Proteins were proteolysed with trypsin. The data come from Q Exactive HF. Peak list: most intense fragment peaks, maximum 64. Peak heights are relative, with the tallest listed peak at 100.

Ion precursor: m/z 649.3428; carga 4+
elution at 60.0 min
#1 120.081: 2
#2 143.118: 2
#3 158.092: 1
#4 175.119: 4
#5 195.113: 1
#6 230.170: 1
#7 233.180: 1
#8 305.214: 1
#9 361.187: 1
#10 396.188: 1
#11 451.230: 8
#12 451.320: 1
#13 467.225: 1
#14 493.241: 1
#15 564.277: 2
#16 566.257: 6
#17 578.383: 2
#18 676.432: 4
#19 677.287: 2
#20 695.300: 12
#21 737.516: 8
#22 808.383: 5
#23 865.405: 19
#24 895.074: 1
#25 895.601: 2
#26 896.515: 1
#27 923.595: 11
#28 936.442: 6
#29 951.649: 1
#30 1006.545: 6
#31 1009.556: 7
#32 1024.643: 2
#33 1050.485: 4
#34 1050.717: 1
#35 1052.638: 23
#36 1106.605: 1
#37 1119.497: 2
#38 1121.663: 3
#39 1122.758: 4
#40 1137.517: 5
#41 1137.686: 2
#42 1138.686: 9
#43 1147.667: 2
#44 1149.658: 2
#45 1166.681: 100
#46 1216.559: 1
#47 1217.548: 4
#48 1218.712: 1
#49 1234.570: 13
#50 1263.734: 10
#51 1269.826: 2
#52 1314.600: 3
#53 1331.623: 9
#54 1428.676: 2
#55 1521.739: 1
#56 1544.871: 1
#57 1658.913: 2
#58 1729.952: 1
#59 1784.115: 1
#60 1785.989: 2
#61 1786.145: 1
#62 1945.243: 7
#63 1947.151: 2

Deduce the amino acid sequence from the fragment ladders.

The 4+ precursor at m/z 649.3428 corresponds to a neutral mass of 2593.342 Da.

y-ion series, C-terminus onward, starting at 19.018 (water plus a proton):
y1 175.119: +156.101 = R
y3 451.230: +276.111 = perhaps E + F (order unknown)
y4 566.257: +115.027 = D
y5 695.300: +129.043 = E
y6 808.383: +113.083 = L/I
y7 865.405: +57.022 = G
y8 936.442: +71.037 = A
y9 1050.485: +114.043 = N
y10 1137.517: +87.032 = S
y11 1234.570: +97.053 = P
y12 1331.623: +97.053 = P
y13 1428.676: +97.053 = P
Beyond the last y ion, up to the whole peptide (MH+): 1165.67 = an unassigned stretch

Beginning at a proton (1.007), read the b ions from the N-terminus:
b1 737.516: +736.509 = K(+304.21) with the terminal +304.21
b2 923.595: +186.079 = W
b3 1052.638: +129.043 = E
b4 1166.681: +114.043 = N
b5 1263.734: +97.053 = P
b? 1544.871: +281.137 = an unassigned stretch
b? 1658.913: +114.042 = N
b? 1729.952: +71.039 = A

Putting the steps together: [TMTpro]-K[TMTpro]WENPPPSNAGLED<gap 276.111>R. This is not a full sequence. Mass does not tell L from I, so L stands for either.

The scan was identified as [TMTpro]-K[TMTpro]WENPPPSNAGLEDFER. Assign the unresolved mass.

Gap 276.111 -> FE (276.111)
Total: 2593.342 Da calculated, 2593.342 Da from the precursor.

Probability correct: 99%
Labelled peaks:
- F immonium, 120.081
- y1-NH3, 158.092
- y1, 175.119
- internal PP, 195.113
- whole tag, 305.214
- internal PPSN, 396.188
- y3, 451.230
- internal PPSNA, 467.225
- internal PPPSN, 493.241
- internal PPPSNA, 564.277
- y4, 566.257
- y5-H2O, 677.287
- y5, 695.300
- b1, 737.516
- y6, 808.383
- y7, 865.405
- a2, 895.601
- b2, 923.595
- y8, 936.442
- b13-NH3++, 1006.545
- a3, 1024.643
- y9, 1050.485
- b3, 1052.638
- y10-H2O, 1119.497
- y10, 1137.517
- a4, 1138.686
- b4-NH3, 1149.658
- b4, 1166.681
- y11-H2O, 1216.559
- y11-NH3, 1217.548
- y11, 1234.570
- b5, 1263.734
- y12-NH3, 1314.600
- y12, 1331.623
- y13, 1428.676
- b8, 1544.871
- b9, 1658.913
- b10, 1729.952